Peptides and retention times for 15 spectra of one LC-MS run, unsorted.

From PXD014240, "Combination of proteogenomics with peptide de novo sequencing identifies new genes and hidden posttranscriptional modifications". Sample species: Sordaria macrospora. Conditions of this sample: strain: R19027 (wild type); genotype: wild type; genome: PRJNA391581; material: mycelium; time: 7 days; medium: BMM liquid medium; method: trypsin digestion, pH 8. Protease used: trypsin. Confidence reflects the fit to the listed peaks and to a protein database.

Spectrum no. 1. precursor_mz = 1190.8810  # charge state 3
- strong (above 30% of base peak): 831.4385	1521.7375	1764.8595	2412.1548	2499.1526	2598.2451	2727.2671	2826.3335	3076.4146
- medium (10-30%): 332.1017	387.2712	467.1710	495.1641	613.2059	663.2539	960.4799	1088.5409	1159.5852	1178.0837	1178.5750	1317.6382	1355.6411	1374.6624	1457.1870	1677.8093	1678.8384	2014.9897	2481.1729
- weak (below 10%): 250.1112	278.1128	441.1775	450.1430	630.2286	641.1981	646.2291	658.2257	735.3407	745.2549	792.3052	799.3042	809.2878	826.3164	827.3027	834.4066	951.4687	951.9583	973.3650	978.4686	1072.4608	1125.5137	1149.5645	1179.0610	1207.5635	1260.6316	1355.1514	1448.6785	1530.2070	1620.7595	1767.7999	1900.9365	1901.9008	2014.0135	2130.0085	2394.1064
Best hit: GC(cam)NYYSVEVSGPGADLHSGVFGGTAQEPMTDLVR
Confidence: 99%
Peaks accounted for:
m/z 278.1128: internal NY
m/z 332.1017: b3
m/z 387.2712: y3
m/z 441.1775: internal NYY
m/z 467.1710: a4
m/z 495.1641: b4
m/z 630.2286: a5
m/z 641.1981: b5-NH3
m/z 658.2257: b5
m/z 745.2549: b6
m/z 826.3164: b7-H2O
m/z 827.3027: b7-NH3
m/z 831.4385: y7
m/z 951.4687: y18 2+
m/z 960.4799: y8
m/z 973.3650: b8
m/z 1072.4608: b9
m/z 1088.5409: y9
m/z 1159.5852: y10
m/z 1178.0837: y23 2+
m/z 1260.6316: y11
m/z 1317.6382: y12
m/z 1355.1514: y27-H2O 2+
m/z 1355.6411: y27-NH3 2+
m/z 1374.6624: y13
m/z 1448.6785: y29-NH3 2+
m/z 1457.1870: y29 2+
m/z 1521.7375: y14
m/z 1530.2070: y30-NH3 2+
m/z 1677.8093: y16
m/z 1764.8595: y17
m/z 1901.9008: y18
m/z 2014.9897: y19
m/z 2130.0085: y20
m/z 2394.1064: y24-H2O
m/z 2412.1548: y24
m/z 2481.1729: y25-H2O
m/z 2499.1526: y25
m/z 2598.2451: y26
m/z 2727.2671: y27
m/z 2826.3335: y28
m/z 3076.4146: y30
RT: 73.3 min

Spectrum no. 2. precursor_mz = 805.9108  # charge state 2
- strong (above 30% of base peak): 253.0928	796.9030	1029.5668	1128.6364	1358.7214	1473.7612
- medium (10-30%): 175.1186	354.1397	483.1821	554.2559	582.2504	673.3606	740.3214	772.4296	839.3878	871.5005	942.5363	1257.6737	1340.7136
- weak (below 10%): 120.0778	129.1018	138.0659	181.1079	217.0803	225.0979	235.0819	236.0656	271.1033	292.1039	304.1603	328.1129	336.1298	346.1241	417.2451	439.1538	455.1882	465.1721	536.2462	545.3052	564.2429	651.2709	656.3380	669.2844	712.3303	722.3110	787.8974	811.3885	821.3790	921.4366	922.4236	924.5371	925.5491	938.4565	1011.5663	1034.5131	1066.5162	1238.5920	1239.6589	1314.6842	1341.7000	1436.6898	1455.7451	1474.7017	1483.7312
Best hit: HDTEVSAVVQQLER
Confidence: 99%
Peaks accounted for:
m/z 175.1186: y1
m/z 217.0803: internal DT
m/z 225.0979: a2
m/z 235.0819: b2-H2O
m/z 253.0928: b2
m/z 304.1603: y2
m/z 328.1129: internal DTE-H2O
m/z 336.1298: b3-H2O
m/z 346.1241: internal DTE
m/z 354.1397: b3
m/z 417.2451: y3
m/z 455.1882: a4
m/z 465.1721: b4-H2O
m/z 483.1821: b4
m/z 545.3052: y4
m/z 554.2559: a5
m/z 564.2429: b5-H2O
m/z 582.2504: b5
m/z 651.2709: b6-H2O
m/z 656.3380: y5-NH3
m/z 669.2844: b6
m/z 673.3606: y5
m/z 722.3110: b7-H2O
m/z 740.3214: b7
m/z 772.4296: y6
m/z 796.9030: p-H2O 2+
m/z 811.3885: a8
m/z 821.3790: b8-H2O
m/z 839.3878: b8
m/z 871.5005: y7
m/z 938.4565: b9
m/z 942.5363: y8
m/z 1029.5668: y9
m/z 1066.5162: b10
m/z 1128.6364: y10
m/z 1239.6589: y11-H2O
m/z 1257.6737: y11
m/z 1340.7136: y12-H2O
m/z 1341.7000: y12-NH3
m/z 1358.7214: y12
m/z 1436.6898: b13
m/z 1455.7451: y13-H2O
m/z 1473.7612: y13
RT: 47.2 min

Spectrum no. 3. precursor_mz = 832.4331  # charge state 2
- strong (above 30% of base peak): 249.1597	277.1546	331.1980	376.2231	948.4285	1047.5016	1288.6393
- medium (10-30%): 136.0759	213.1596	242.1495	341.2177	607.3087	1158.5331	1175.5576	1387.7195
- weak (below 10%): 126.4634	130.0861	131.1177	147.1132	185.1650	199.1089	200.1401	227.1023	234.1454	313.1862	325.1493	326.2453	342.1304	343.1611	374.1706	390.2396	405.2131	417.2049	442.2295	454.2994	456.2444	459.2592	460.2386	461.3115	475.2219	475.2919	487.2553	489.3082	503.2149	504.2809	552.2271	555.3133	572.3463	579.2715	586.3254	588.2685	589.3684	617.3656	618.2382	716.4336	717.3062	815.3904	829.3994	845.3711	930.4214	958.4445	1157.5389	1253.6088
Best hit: YLVLQVDPEFEPSK
Confidence: 99%
Peaks accounted for:
m/z 130.0861: y1-NH3
m/z 136.0759: immonium Y
m/z 147.1132: y1
m/z 185.1650: internal LV-CO
m/z 199.1089: internal PE-CO
m/z 213.1596: internal LV
m/z 227.1023: internal PE
m/z 234.1454: y2
m/z 242.1495: internal LQ
m/z 249.1597: a2
m/z 277.1546: b2
m/z 313.1862: y3-H2O
m/z 326.2453: internal LVL
m/z 331.1980: y3
m/z 341.2177: internal VLQ
m/z 342.1304: internal DPE
m/z 343.1611: internal QVD
m/z 374.1706: internal PEF
m/z 376.2231: b3
m/z 417.2049: y7 2+
m/z 442.2295: y4-H2O
m/z 454.2994: internal LVLQ
m/z 456.2444: internal LQVD
m/z 460.2386: y4
m/z 461.3115: a4
m/z 489.3082: b4
m/z 503.2149: internal PEFE
m/z 579.2715: y10-H2O 2+
m/z 589.3684: a5
m/z 607.3087: y5
m/z 617.3656: b5
m/z 716.4336: b6
m/z 815.3904: y7-H2O
m/z 930.4214: y8-H2O
m/z 948.4285: y8
m/z 1047.5016: y9
m/z 1157.5389: y10-H2O
m/z 1158.5331: y10-NH3
m/z 1175.5576: y10
m/z 1288.6393: y11
m/z 1387.7195: y12
RT: 70.3 min

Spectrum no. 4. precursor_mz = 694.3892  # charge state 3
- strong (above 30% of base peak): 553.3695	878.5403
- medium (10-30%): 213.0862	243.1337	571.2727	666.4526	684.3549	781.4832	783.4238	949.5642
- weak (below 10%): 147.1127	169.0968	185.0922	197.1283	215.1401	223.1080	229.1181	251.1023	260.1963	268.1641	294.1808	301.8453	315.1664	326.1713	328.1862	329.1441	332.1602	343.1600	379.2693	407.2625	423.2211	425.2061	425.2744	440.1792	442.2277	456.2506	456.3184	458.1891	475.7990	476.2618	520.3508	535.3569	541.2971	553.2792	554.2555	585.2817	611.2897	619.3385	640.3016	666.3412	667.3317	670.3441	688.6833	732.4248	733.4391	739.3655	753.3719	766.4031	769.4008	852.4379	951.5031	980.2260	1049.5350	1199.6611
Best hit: IEVNDLVVSYAPDLPPVLK
Confidence: 99%
Peaks accounted for:
m/z 147.1127: y1
m/z 169.0968: internal AP
m/z 185.0922: internal PD-CO
m/z 197.1283: internal PV
m/z 213.0862: internal PD
m/z 215.1401: a2
m/z 223.1080: internal SY-CO
m/z 229.1181: internal EV
m/z 243.1337: b2
m/z 251.1023: internal SY
m/z 260.1963: y2
m/z 294.1808: internal PPV
m/z 326.1713: internal PDL
m/z 328.1862: internal DLV
m/z 329.1441: internal VND
m/z 332.1602: internal YAP
m/z 343.1600: internal EVN
m/z 407.2625: internal LPPV
m/z 423.2211: internal PDLP
m/z 442.2277: internal VNDL
m/z 456.2506: b4
m/z 456.3184: y4
m/z 458.1891: internal EVND
m/z 553.3695: y5
m/z 571.2727: b5
m/z 666.3412: b6-H2O
m/z 666.4526: y6
m/z 667.3317: b6-NH3
m/z 684.3549: b6
m/z 766.4031: b7-NH3
m/z 781.4832: y7
m/z 783.4238: b7
m/z 878.5403: y8
m/z 949.5642: y9
m/z 951.5031: b9-H2O
m/z 1199.6611: y11
RT: 94.5 min

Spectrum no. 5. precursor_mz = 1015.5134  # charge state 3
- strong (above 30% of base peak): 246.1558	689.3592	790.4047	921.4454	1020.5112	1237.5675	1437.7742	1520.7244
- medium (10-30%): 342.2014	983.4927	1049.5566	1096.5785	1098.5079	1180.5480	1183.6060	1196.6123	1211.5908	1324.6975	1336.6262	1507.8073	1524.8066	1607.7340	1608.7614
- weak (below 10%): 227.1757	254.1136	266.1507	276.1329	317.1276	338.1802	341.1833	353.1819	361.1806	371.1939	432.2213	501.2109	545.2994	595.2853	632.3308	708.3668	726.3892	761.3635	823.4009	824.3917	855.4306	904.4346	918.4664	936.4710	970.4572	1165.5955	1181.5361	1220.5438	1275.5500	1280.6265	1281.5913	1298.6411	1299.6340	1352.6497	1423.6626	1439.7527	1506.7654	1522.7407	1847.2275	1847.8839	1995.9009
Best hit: LIDPSSVSHIFQISPSVGC(cam)VMTGSIADAR
Confidence: 99%
Peaks accounted for:
m/z 227.1757: b2
m/z 246.1558: y2
m/z 276.1329: internal FQ
m/z 317.1276: internal VGC(cam)
m/z 338.1802: internal SHI
m/z 341.1833: internal PSVG
m/z 342.2014: b3
m/z 361.1806: y3
m/z 371.1939: internal PSSV
m/z 432.2213: y4
m/z 501.2109: internal PSVGC(cam)
m/z 545.2994: y5
m/z 595.2853: internal PSSVSH
m/z 632.3308: y6
m/z 689.3592: y7
m/z 790.4047: y8
m/z 904.4346: y9-NH3
m/z 918.4664: b9-H2O
m/z 921.4454: y9
m/z 936.4710: b9
m/z 1020.5112: y10
m/z 1049.5566: b10
m/z 1180.5480: y11
m/z 1196.6123: b11
m/z 1220.5438: y12-NH3
m/z 1237.5675: y12
m/z 1298.6411: b25-NH3 2+
m/z 1324.6975: b12
m/z 1336.6262: y13
m/z 1423.6626: y14
m/z 1437.7742: b13
m/z 1506.7654: b14-H2O
m/z 1507.8073: b14-NH3
m/z 1520.7244: y15
m/z 1524.8066: b14
m/z 1607.7340: y16
RT: 92.0 min

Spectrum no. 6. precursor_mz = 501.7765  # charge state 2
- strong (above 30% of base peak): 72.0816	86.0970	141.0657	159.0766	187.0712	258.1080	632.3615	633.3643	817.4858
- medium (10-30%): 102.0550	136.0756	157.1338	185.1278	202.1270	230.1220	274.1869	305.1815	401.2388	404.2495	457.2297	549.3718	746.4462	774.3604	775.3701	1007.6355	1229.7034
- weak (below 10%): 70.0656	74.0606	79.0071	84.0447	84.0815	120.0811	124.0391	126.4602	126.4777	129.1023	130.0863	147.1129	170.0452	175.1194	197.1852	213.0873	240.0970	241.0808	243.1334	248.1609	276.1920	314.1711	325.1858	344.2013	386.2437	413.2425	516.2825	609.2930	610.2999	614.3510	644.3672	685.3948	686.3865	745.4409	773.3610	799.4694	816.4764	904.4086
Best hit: GEAIEVVGTK
Confidence: 99%
Peaks accounted for:
m/z 72.0816: immonium V
m/z 74.0606: immonium T
m/z 84.0447: immonium E-H2O
m/z 84.0815: immonium K-NH3
m/z 86.0970: immonium L/I
m/z 102.0550: immonium E
m/z 129.1023: y1-H2O
m/z 130.0863: y1-NH3
m/z 147.1129: y1
m/z 157.1338: internal AI-CO
m/z 159.0766: a2
m/z 185.1278: internal AI
m/z 187.0712: b2
m/z 240.0970: b3-H2O
m/z 243.1334: internal IE
m/z 248.1609: y2
m/z 258.1080: b3
m/z 305.1815: y3
m/z 314.1711: internal EAI
m/z 386.2437: y4-H2O
m/z 404.2495: y4
m/z 614.3510: y6-H2O
m/z 632.3615: y6
m/z 745.4409: y7
m/z 816.4764: y8
RT: 23.8 min

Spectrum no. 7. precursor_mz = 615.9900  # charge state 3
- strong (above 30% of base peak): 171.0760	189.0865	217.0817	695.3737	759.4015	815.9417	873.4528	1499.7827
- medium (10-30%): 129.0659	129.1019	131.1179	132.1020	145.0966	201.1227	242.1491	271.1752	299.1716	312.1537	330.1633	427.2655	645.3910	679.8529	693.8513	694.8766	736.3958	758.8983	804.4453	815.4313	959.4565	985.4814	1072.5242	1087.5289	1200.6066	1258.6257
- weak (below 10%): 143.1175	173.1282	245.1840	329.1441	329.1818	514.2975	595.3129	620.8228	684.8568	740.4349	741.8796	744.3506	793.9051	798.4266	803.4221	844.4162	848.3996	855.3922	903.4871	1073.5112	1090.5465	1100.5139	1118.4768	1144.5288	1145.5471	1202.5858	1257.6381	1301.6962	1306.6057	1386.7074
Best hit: TDLQSLREEESKGAGLI
Confidence: 99%
Peaks accounted for:
m/z 132.1020: y1
m/z 189.0865: a2
m/z 217.0817: b2
m/z 242.1491: internal AGL
m/z 245.1840: y2
m/z 271.1752: y6-NH3 2+
m/z 299.1716: internal GAGL
m/z 312.1537: b3-H2O
m/z 329.1818: internal LQS
m/z 330.1633: b3
m/z 645.3910: y7
m/z 694.8766: y13 2+
m/z 758.8983: y14 2+
m/z 815.4313: y15 2+
m/z 903.4871: y9
m/z 1072.5242: b9
m/z 1301.6962: y12
m/z 1499.7827: y14-NH3
RT: 50.4 min

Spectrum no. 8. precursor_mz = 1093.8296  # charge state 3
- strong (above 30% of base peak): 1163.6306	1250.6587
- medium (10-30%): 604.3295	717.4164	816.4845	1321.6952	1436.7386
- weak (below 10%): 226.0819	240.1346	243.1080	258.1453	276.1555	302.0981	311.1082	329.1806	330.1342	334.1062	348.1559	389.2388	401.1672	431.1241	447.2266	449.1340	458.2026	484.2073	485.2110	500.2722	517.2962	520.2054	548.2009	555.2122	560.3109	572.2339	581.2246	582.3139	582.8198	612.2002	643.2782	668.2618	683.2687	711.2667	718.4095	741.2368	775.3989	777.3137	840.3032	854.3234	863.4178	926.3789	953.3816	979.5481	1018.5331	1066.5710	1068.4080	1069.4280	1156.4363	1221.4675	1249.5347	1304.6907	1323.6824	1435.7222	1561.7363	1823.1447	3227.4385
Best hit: VDDAM(ox)YELDSTMSAGNQNASPSYVLSQIEK
Confidence: 99%
Peaks accounted for:
m/z 243.1080: internal NQ
m/z 258.1453: y2-H2O
m/z 276.1555: y2
m/z 302.0981: internal DDA
m/z 311.1082: internal M(ox)Y
m/z 329.1806: internal LSQ
m/z 330.1342: b3
m/z 334.1062: internal DAM(ox)
m/z 348.1559: internal PSY
m/z 389.2388: y3
m/z 401.1672: b4
m/z 447.2266: internal PSYV
m/z 449.1340: internal DDAM(ox)
m/z 500.2722: y4-NH3
m/z 517.2962: y4
m/z 520.2054: a5
m/z 548.2009: b5
m/z 560.3109: internal PSYVL
m/z 582.3139: y10 2+
m/z 604.3295: y5
m/z 683.2687: a6
m/z 711.2667: b6
m/z 717.4164: y6
m/z 816.4845: y7
m/z 840.3032: b7
m/z 953.3816: b8
m/z 979.5481: y8
m/z 1066.5710: y9
m/z 1068.4080: b9
m/z 1163.6306: y10
m/z 1250.6587: y11
m/z 1304.6907: y12-NH3
m/z 1321.6952: y12
m/z 1435.7222: y13
RT: 80.2 min

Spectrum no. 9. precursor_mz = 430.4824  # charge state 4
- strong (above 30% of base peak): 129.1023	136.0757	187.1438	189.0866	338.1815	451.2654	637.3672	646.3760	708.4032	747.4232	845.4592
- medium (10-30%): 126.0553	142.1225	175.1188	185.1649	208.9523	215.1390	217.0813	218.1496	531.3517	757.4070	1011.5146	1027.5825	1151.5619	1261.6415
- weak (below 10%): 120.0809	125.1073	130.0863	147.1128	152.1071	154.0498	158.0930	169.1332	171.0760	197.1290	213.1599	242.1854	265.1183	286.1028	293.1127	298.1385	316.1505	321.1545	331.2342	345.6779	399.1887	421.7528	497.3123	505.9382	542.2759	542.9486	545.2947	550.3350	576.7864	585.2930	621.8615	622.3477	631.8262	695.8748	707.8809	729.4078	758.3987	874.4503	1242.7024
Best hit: SELKDTSIHASVIYR
Confidence: 99%
Peaks accounted for:
m/z 136.0757: immonium Y
m/z 158.0930: y1-NH3
m/z 175.1188: y1
m/z 185.1649: internal VI-CO
m/z 189.0866: a2
m/z 213.1599: internal VI
m/z 217.0813: b2
m/z 242.1854: internal LK
m/z 321.1545: y2-NH3
m/z 338.1815: y2
m/z 451.2654: y3
m/z 550.3350: y4
m/z 585.2930: b11 2+
m/z 637.3672: y5
m/z 708.4032: y6
m/z 845.4592: y7
m/z 874.4503: b8
m/z 1011.5146: b9
m/z 1151.5619: b11-H2O
m/z 1261.6415: y11
RT: 28.8 min

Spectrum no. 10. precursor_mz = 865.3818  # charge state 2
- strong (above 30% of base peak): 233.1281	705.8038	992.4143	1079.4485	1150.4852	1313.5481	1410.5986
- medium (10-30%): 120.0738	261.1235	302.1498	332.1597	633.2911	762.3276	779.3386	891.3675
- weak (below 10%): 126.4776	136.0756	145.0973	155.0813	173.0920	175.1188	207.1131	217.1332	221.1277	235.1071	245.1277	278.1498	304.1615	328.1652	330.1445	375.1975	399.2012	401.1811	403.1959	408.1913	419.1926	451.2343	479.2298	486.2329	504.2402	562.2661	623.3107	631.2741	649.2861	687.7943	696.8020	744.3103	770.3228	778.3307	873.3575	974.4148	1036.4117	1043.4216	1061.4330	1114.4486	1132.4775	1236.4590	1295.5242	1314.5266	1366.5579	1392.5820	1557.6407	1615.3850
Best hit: ATFPYASTEEEEAER
Confidence: 99%
Peaks accounted for:
m/z 136.0756: immonium Y
m/z 145.0973: a2
m/z 155.0813: b2-H2O
m/z 173.0920: b2
m/z 175.1188: y1
m/z 207.1131: internal YA-CO
m/z 217.1332: internal FP-CO
m/z 233.1281: internal PY-CO
m/z 235.1071: internal YA
m/z 245.1277: internal FP
m/z 261.1235: internal PY
m/z 302.1498: b3-H2O
m/z 304.1615: y2
m/z 332.1597: internal PYA
m/z 375.1975: y3
m/z 399.2012: b4-H2O
m/z 408.1913: internal FPY
m/z 419.1926: internal PYAS
m/z 479.2298: internal FPYA
m/z 486.2329: y4-H2O
m/z 504.2402: y4
m/z 562.2661: b5-H2O
m/z 649.2861: internal PYASTE
m/z 696.8020: y12-H2O 2+
m/z 705.8038: y12 2+
m/z 744.3103: y6-H2O
m/z 762.3276: y6
m/z 779.3386: y13 2+
m/z 873.3575: y7-H2O
m/z 891.3675: y7
m/z 992.4143: y8
m/z 1061.4330: y9-H2O
m/z 1079.4485: y9
m/z 1132.4775: y10-H2O
m/z 1150.4852: y10
m/z 1313.5481: y11
m/z 1392.5820: y12-H2O
m/z 1410.5986: y12
RT: 38.3 min

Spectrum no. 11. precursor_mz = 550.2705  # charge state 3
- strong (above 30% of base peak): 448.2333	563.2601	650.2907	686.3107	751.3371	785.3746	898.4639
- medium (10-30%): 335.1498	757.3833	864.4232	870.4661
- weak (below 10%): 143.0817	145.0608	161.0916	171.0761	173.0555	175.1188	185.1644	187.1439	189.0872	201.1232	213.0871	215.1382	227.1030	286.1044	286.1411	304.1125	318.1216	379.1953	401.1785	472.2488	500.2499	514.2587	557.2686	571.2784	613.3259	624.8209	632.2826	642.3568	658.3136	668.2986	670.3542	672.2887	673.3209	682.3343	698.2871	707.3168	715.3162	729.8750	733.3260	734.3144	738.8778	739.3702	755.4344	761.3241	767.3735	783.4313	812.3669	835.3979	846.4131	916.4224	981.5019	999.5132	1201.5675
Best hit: DGIDREVITSDIC(cam)R
Confidence: 99%
Peaks accounted for:
m/z 145.0608: a2
m/z 161.0916: internal TS-CO
m/z 171.0761: internal TS-H2O
m/z 173.0555: b2
m/z 175.1188: y1
m/z 187.1439: internal IT-CO
m/z 189.0872: internal TS
m/z 215.1382: internal IT
m/z 286.1044: internal TSD-H2O
m/z 286.1411: b3
m/z 304.1125: internal TSD
m/z 318.1216: y2-NH3
m/z 335.1498: y2
m/z 401.1785: internal DRE
m/z 448.2333: y3
m/z 514.2587: internal IDRE
m/z 557.2686: b5
m/z 563.2601: y4
m/z 624.8209: y10 2+
m/z 632.2826: y5-H2O
m/z 650.2907: y5
m/z 658.3136: a6
m/z 668.2986: b6-H2O
m/z 673.3209: y11-H2O 2+
m/z 682.3343: y11 2+
m/z 686.3107: b6
m/z 729.8750: y12-H2O 2+
m/z 733.3260: y6-H2O
m/z 734.3144: y6-NH3
m/z 738.8778: y12 2+
m/z 751.3371: y6
m/z 757.3833: a7
m/z 785.3746: b7
m/z 846.4131: y7-H2O
m/z 864.4232: y7
m/z 870.4661: a8
m/z 898.4639: b8
m/z 981.5019: b9-H2O
m/z 999.5132: b9
m/z 1201.5675: b11
RT: 42.9 min

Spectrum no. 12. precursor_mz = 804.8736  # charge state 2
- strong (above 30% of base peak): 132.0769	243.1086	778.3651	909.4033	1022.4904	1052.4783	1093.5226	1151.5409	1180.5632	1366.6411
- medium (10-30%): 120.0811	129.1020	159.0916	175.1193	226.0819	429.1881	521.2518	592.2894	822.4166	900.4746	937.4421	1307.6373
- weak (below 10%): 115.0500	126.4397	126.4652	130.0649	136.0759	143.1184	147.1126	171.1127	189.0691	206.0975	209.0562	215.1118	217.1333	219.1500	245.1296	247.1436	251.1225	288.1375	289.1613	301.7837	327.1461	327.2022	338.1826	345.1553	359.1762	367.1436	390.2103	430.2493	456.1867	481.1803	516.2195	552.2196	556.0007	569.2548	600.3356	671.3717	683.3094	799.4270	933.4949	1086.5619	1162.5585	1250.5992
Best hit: NQWSALMWAMTNR
Confidence: 99%
Peaks accounted for:
m/z 159.0916: immonium W
m/z 175.1193: y1
m/z 215.1118: a2
m/z 226.0819: b2-NH3
m/z 243.1086: b2
m/z 245.1296: internal LM
m/z 289.1613: y2
m/z 327.1461: internal WSA-H2O
m/z 345.1553: internal WSA
m/z 390.2103: y3
m/z 429.1881: b3
m/z 516.2195: b4
m/z 521.2518: y4
m/z 592.2894: y5
m/z 683.3094: b6-NH3
m/z 778.3651: y6
m/z 909.4033: y7
m/z 1022.4904: y8
m/z 1093.5226: y9
m/z 1162.5585: y10-H2O
m/z 1180.5632: y10
m/z 1366.6411: y11
Apparently also in the isolation window: GLMGVVDDWNALYR (2+, m/z 804.90): b2 171.1127, y2 338.1826, b4 359.1762, y8 1052.4783, y9 1151.5409, y11 1307.6373
RT: 81.0 min

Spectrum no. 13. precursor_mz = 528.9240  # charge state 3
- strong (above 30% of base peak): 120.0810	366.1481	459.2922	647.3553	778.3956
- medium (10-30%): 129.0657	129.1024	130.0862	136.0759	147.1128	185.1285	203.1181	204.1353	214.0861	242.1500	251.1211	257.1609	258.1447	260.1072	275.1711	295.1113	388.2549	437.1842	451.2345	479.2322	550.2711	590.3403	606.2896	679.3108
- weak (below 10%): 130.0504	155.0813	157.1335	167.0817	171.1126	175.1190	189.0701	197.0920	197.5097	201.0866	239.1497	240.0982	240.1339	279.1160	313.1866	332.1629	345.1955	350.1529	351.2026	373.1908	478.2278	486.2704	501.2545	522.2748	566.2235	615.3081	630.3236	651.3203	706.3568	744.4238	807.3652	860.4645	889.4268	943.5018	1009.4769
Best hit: FM(ox)AIAEQMGMALQK
Confidence: 99%
Peaks accounted for:
m/z 120.0810: immonium F
m/z 129.1024: y1-H2O
m/z 130.0862: y1-NH3
m/z 147.1128: y1
m/z 157.1335: internal AI-CO
m/z 185.1285: internal AI
m/z 189.0701: internal MG
m/z 201.0866: internal AE
m/z 242.1500: internal LQ
m/z 257.1609: y2-H2O
m/z 258.1447: y2-NH3
m/z 260.1072: internal QM
m/z 275.1711: y2
m/z 295.1113: b2
m/z 313.1866: internal ALQ
m/z 332.1629: internal M(ox)AI
m/z 366.1481: b3
m/z 373.1908: internal GMAL
m/z 388.2549: y3
m/z 451.2345: a4
m/z 459.2922: y4
m/z 479.2322: b4
m/z 486.2704: b5-CH4SO
m/z 522.2748: a5
m/z 550.2711: b5
m/z 630.3236: y6-NH3
m/z 647.3553: y6
m/z 651.3203: a6
m/z 679.3108: b6
m/z 778.3956: y7
m/z 807.3652: b7
m/z 889.4268: y8-NH3
RT: 58.6 min

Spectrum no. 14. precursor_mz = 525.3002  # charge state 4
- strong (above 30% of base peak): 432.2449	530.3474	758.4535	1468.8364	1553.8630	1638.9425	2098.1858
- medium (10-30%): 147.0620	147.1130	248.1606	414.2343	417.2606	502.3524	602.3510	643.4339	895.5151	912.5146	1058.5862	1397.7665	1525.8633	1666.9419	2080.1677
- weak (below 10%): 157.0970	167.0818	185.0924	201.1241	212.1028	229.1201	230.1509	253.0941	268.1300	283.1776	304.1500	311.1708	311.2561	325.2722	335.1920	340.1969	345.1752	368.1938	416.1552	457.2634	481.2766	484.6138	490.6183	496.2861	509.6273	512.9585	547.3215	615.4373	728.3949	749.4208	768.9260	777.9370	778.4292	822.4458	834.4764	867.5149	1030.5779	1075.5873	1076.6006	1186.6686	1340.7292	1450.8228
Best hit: RLFLIDHYKPGGVGIPSTK
Confidence: 99%
Peaks accounted for:
m/z 147.1130: y1
m/z 157.0970: internal GV
m/z 167.0818: internal PS-H2O
m/z 185.0924: internal PS
m/z 201.1241: internal ID-CO
m/z 212.1028: internal PGG
m/z 229.1201: internal ID
m/z 230.1509: y2-H2O
m/z 248.1606: y2
m/z 253.0941: internal DH
m/z 283.1776: internal KPG
m/z 311.1708: internal PGGV
m/z 335.1920: y3
m/z 340.1969: internal KPGG
m/z 368.1938: internal PGGVG
m/z 414.2343: y4-H2O
m/z 416.1552: internal DHY
m/z 417.2606: b3
m/z 432.2449: y4
m/z 481.2766: internal PGGVGI
m/z 502.3524: a4
m/z 530.3474: b4
m/z 602.3510: y6
m/z 615.4373: a5
m/z 643.4339: b5
m/z 758.4535: b6
m/z 768.9260: b14-NH3 2+
m/z 867.5149: a7
m/z 895.5151: b7
m/z 912.5146: y10
m/z 1030.5779: a8
m/z 1058.5862: b8
m/z 1186.6686: b9
m/z 1397.7665: b12
m/z 1525.8633: a14
m/z 1553.8630: b14
m/z 1638.9425: a15
m/z 1666.9419: b15
m/z 2098.1858: p
RT: 47.3 min

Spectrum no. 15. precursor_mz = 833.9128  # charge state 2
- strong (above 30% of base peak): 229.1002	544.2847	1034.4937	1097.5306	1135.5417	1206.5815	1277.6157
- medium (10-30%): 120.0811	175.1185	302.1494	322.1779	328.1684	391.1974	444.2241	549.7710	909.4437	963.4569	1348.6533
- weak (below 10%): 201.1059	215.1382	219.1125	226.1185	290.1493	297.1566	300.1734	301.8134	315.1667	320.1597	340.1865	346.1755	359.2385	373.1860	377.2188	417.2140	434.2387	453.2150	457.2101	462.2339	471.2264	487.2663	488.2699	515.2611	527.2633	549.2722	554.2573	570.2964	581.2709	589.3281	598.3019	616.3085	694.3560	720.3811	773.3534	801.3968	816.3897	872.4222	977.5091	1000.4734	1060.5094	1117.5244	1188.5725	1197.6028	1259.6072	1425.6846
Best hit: ELPMVPGAVNDPQSGR
Confidence: 99%
Peaks accounted for:
m/z 175.1185: y1
m/z 215.1382: a2
m/z 226.1185: internal PGA
m/z 302.1494: y3-NH3
m/z 322.1779: b3-H2O
m/z 328.1684: internal PMV
m/z 340.1865: b3
m/z 453.2150: b4-H2O
m/z 471.2264: b4
m/z 527.2633: y5-NH3
m/z 544.2847: y5
m/z 549.2722: y11 2+
m/z 554.2573: internal PGAVND
m/z 570.2964: b5
m/z 773.3534: y7
m/z 872.4222: y8
m/z 1000.4734: y10
m/z 1097.5306: y11
m/z 1348.6533: b13
Apparently also in the isolation window: ATFAAATAENMTEAIR (2+, m/z 834.41): b3 320.1597, y3 359.2385, b4 391.1974, b5 462.2339, y5 589.3281, y8 963.4569, y9 1034.4937, y10 1135.5417, y11 1206.5815, y12 1277.6157
RT: 52.9 min